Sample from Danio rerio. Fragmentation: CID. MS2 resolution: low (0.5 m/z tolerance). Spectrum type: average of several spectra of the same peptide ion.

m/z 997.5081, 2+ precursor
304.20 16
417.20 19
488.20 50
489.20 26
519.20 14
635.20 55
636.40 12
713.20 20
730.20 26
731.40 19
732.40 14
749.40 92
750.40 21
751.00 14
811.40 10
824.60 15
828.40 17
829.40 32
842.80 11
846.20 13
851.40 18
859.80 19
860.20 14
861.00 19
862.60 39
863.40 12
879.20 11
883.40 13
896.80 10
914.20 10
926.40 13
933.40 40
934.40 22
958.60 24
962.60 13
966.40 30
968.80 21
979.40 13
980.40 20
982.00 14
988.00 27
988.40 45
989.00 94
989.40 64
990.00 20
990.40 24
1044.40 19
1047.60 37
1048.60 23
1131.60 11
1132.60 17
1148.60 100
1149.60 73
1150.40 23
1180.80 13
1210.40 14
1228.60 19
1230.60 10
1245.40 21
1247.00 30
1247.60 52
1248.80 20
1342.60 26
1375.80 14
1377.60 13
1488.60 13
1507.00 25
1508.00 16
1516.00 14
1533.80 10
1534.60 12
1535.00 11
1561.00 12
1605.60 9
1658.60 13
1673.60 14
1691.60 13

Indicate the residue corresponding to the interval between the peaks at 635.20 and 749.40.
Measured gap 114.20 versus residue mass 114.04: a match to asparagine (N).

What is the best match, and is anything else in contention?
1. FQNAGTQVTNALNFAIER: confident

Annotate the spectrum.
304.20 → y2
417.20 → y3
488.20 → y4
635.20 → y5
749.40 → y6
862.60 → y7
933.40 → y8
1047.60 → y9
1148.60 → y10
1247.60 → y11
1375.80 → y12
1533.80 → y14
860.20 → y16++
1132.60 → b11
1131.60 → y10-NH3
1230.60 → y11-NH3
828.40 → b8-H2O
829.40 → b8-NH3
1044.40 → b10-NH3
1228.60 → b12-NH3
1342.60 → b13-NH3
1488.60 → b14-H2O
988.40 → prec-H2O++
989.40 → prec-NH3++
750.40 → y6 isotope
863.40 → y7 isotope
934.40 → y8 isotope
1048.60 → y9 isotope
1149.60 → y10 isotope

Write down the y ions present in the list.
y2, y3, y4, y5, y6, y7, y8, y9, y10, y11, y12, y14 and y16.

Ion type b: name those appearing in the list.
b11.

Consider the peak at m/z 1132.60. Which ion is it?
m/z 1132.60, ion b11, the first 11 residues (FQNAGTQVTNA), charge 1+.

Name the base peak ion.
m/z 1148.60 is identified as y10, representing the last 10 residues (TNALNFAIER), charge 1+.